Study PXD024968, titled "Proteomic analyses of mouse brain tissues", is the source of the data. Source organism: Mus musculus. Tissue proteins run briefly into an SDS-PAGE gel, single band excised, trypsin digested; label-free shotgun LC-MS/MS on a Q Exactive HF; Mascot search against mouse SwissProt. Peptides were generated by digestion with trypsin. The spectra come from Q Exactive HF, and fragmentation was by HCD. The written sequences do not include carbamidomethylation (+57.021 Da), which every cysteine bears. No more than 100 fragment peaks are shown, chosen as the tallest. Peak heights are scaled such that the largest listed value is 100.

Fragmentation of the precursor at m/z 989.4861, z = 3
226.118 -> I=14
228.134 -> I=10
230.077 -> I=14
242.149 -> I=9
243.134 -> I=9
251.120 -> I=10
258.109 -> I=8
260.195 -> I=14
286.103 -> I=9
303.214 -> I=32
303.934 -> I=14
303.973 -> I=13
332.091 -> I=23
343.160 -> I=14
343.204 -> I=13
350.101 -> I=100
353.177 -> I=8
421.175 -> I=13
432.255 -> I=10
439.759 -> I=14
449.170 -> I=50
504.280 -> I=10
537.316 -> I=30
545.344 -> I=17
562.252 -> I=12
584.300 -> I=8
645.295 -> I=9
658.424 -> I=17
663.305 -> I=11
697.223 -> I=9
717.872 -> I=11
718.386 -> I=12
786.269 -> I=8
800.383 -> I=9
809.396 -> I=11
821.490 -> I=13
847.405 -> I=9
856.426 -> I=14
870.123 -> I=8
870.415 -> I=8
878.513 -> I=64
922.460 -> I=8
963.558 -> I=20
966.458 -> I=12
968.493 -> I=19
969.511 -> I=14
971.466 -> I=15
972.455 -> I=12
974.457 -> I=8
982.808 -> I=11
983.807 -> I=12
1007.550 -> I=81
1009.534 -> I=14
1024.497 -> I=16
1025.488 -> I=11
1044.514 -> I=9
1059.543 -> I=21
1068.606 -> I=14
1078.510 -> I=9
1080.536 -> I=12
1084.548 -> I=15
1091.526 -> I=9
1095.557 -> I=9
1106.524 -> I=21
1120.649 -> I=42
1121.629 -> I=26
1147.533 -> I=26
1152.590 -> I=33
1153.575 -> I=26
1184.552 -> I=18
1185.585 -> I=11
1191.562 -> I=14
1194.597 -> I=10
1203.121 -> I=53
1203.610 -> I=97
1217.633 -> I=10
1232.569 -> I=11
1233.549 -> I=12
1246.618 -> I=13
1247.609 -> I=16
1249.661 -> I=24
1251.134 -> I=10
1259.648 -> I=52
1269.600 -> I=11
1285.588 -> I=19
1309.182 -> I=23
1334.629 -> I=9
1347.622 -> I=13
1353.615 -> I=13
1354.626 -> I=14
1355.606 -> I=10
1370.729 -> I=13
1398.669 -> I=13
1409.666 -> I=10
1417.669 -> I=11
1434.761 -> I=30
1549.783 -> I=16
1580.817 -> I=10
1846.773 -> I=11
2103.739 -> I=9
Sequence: DSM(+15.99)VLTWTRPVDDGGAEIEGYILEKR (confidence 99%)
Mods: oxidation on M3 | Formula: C129H204N34O44S | Cleavages seen: 17 of 25 | Neutral mass: 2965.436 Da
Peak assignments: {"internal DGG": 230.077, "internal EI": 243.134, "internal GAE": 258.109, "b3-CH4SO+": 286.103, "y2+": 303.214, "b3-H2O+": 332.091, "b3+": 350.101, "a4+": 421.175, "y3+": 432.255, "y7++": 439.759, "b4+": 449.170, "y8++": 504.280, "y4+": 545.344, "b5+": 562.252, "b6-H2O+": 645.295, "y5+": 658.424, "b6+": 663.305, "y13++": 717.872, "y6+": 821.490, "y7+": 878.513, "y17-NH3++": 922.460, "b18-H2O++": 971.466, "prec-NH3+++": 983.807, "y8+": 1007.550, "y19++": 1059.543, "b9+": 1106.524, "y9+": 1120.649, "y20++": 1152.590, "b10-H2O+": 1185.585, "y21-NH3++": 1194.597, "y21++": 1203.121, "y10+": 1249.661, "y22-NH3++": 1251.134, "y22++": 1259.648, "y23++": 1309.182, "b12+": 1417.669, "y13+": 1434.761, "y14+": 1549.783}